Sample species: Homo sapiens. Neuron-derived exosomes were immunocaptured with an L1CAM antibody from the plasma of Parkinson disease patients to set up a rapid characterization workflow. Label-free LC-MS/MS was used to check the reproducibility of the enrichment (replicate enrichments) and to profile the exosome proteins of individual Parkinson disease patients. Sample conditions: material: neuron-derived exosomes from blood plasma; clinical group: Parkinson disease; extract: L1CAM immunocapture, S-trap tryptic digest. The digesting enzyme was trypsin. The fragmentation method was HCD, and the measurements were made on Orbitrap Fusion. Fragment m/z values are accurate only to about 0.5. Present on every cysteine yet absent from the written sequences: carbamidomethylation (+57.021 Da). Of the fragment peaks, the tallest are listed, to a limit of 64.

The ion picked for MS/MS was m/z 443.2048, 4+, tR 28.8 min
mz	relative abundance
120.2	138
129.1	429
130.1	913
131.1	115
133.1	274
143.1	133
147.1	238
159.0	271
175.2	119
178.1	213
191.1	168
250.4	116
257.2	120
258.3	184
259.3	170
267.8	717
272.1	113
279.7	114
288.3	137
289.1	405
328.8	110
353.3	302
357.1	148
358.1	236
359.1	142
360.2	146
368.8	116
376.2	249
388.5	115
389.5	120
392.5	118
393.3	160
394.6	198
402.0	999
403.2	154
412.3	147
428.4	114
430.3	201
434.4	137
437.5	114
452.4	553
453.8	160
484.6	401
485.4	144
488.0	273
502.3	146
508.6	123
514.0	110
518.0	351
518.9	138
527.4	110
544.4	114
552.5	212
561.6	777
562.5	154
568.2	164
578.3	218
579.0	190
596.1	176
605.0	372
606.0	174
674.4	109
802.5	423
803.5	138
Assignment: CQSWSSMTPHRHQK
Conf.: 99%
Calculated mass: 1768.7886 Da
Error: +0.8 ppm
Intensity explained: 45%
Bonds covered: 10 of 13
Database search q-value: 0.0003
From protein: Plasminogen (PLG, P00747)
Location: 398-411
Taxon: Homo sapiens
Observed mass: 1768.790 Da
Residues whose order the peaks leave open: C1-Q2, H10-R11, H12-Q13
Assignments: 147.1 [y1 +K] | 412.3 [y3 +HQ] | 353.3 [y5^2 +HR] | 802.5 [y6 +P] | 402.0 [y6^2] | 452.4 [y7^2 +T] | 518.0 [y8^2 +M] | 561.6 [y9^2 +S] | 605.0 [y10^2 +S] | 289.1 [b2 +CQ] | 376.2 [b3 +S] | 434.4 [b7^2] | 484.6 [b8^2 +T] | 129.1 [y1-H2O] | 257.2 [y2-H2O] | 272.1 [b2-NH3] | 133.1 [a1] | 159.0 [immonium W] | 803.5 [y6 13C]